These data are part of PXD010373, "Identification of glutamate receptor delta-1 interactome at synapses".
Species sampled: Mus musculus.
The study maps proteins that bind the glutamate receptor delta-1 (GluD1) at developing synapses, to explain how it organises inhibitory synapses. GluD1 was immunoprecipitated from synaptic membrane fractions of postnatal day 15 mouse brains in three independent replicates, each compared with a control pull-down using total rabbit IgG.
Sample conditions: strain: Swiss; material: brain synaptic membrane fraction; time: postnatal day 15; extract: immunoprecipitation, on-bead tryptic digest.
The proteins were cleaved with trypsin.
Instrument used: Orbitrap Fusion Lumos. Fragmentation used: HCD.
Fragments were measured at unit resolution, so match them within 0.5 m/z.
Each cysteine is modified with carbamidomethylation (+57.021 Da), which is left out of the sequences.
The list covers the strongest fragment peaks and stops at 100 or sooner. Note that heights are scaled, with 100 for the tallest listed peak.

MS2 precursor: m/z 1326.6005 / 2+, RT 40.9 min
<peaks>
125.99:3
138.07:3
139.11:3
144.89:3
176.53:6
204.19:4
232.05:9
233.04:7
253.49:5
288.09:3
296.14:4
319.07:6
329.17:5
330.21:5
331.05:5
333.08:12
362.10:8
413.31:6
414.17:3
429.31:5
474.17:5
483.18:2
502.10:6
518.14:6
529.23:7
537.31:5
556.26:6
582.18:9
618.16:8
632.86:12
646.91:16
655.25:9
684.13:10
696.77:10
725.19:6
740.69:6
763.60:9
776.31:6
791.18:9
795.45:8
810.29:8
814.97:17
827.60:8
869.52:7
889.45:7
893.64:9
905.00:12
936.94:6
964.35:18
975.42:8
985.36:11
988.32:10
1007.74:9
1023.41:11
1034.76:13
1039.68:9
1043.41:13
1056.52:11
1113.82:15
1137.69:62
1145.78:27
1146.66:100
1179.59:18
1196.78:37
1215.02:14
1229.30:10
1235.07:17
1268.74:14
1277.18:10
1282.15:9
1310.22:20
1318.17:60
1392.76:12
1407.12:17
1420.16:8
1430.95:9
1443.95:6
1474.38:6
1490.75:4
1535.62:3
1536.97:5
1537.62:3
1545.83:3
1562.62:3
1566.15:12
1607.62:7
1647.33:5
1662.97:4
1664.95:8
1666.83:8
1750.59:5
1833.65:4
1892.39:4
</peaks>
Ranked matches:
- LFTPTNSQVEEEDKEEEENATGR - 99%
Mods: none; Matched intensity: 18%; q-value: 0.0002; From protein: Rab11 family-interacting protein 5 (Rab11fip5, Q6ZQ33); Residues: 919-941; Protein's organism: Mus musculus; Measured neutral mass: 2651.186 Da; Order taken from the database: L1-F2, P4-Q8, D13-E15, N19-A20, G22-R23
Marked peaks:
1196.78 → y21++
1145.78 → y20++
646.91 → y6
333.08 → y3
905.00 → y8
1277.18 → y11
1229.30 → b11-NH3
988.32 → b9
232.05 → y2
362.10 → b3
889.45 → b8
518.14 → y5
776.31 → y7
1647.33 → y14-NH3
1535.62 → y13